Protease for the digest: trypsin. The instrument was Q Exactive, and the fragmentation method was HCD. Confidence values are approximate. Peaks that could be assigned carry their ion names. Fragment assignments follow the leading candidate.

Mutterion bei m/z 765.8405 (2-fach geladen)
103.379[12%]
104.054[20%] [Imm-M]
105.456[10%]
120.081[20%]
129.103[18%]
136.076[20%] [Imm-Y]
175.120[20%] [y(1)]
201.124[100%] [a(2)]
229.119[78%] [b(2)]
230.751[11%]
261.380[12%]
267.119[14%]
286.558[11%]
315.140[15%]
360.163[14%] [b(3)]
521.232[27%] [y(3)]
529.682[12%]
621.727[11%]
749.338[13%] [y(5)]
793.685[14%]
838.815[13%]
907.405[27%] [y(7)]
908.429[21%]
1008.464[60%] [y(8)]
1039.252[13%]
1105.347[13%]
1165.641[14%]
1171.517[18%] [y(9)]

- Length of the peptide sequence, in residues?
  12 residues in total.

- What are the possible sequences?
  DIMYTGTLDC[Carbamidomethyl]WR [high]

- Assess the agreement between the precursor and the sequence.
  The mass error is +1.4 ppm, as the calculated m/z is 765.8394.